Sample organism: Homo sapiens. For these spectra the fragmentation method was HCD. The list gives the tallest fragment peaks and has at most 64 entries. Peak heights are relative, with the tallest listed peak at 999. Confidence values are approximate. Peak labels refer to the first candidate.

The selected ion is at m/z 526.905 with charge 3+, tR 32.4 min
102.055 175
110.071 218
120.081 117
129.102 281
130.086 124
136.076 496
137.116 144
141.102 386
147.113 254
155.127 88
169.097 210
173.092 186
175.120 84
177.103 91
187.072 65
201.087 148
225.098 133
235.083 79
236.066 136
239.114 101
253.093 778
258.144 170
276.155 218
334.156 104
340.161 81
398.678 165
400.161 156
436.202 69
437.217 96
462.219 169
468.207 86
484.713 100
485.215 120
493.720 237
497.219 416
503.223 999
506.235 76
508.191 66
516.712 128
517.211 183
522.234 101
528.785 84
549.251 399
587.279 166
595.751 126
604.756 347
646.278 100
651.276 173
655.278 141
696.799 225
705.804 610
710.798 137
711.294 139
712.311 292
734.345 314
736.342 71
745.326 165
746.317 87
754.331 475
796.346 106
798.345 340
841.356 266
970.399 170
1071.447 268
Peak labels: 102.055 [Imm-E], 110.071 [Imm-H], 129.102 [y1-H2O], 130.086 [y1-NH3], 136.076 [Imm-Y], 141.102 [a2], 147.113 [y1], 169.097 [b2], 187.072 [internal-GE], 239.114 [internal-TH], 258.144 [y2-H2O], 276.155 [y2], 340.161 [internal-TTH], 437.217 [internal-PTTH], 462.219 [y4], 503.223 [y13+++], 549.251 [y5], 595.751 [y10-H2O++], 604.756 [y10++], 646.278 [y11-H2O++], 655.278 [y11++], 696.799 [y12-H2O++], 705.804 [y12++], 712.311 [y6], 745.326 [y13-H2O++], 754.331 [y13++], 841.356 [y7], 970.399 [y8], 1071.447 [y9]
Peptide matches:
#1 APTTHTEEYSGEEK, 99%
Mods: none
Formula: C66H99N17O28
Share of listed intensity explained: 58%
Backbone bonds with an ion: 12 of 13
Protein: Protein arginine N-methyltransferase 5 (PRMT5, O14744)
Position in protein: 171-184
Taxon: Homo sapiens